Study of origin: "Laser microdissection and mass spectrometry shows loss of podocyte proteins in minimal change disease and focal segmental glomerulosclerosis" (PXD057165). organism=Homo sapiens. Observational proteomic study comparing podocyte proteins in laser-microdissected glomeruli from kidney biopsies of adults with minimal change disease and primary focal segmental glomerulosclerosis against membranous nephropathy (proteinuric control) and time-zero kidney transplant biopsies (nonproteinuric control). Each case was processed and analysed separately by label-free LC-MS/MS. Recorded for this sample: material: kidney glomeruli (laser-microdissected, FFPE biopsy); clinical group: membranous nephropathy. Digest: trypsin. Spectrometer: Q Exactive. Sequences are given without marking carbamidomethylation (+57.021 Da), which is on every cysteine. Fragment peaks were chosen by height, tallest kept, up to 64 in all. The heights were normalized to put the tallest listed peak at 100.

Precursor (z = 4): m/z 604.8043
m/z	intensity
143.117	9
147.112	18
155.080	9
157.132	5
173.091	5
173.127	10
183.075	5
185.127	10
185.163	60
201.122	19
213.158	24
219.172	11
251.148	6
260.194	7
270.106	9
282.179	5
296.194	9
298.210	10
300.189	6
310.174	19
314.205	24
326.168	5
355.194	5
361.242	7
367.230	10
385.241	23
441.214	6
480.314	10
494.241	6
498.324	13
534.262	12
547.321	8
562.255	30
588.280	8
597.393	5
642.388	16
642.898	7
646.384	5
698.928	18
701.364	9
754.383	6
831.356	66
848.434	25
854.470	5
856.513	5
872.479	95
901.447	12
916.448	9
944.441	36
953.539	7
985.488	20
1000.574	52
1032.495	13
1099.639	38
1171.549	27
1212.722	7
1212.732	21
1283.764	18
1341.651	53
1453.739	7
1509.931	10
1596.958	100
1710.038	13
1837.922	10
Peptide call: EAELHPGDLLGLGEHFLFMYK (0.90)
PTMs: none
Chemical formula: C113H166N26O31S
Calculated mass: 2415.1933 Da
Error: -2.2 ppm
Cleavages seen: 9 of 20
Protein: Ras-interacting protein 1 (RASIP1, Q5U651)
Position in protein: 468-488
Species: Homo sapiens
Measured neutral mass: 2415.188 Da
Identified fragments: 147.112 [y1], 173.091 [a2], 183.075 [b2-H2O], 270.106 [int. PGD], 310.174 [y2], 441.214 [y3], 562.255 [b5-H2O], 588.280 [y4], 701.364 [y5], 831.356 [b8-H2O], 848.434 [y6], 944.441 [b9-H2O], 985.488 [y7], 1171.549 [y9], 1341.651 [y11]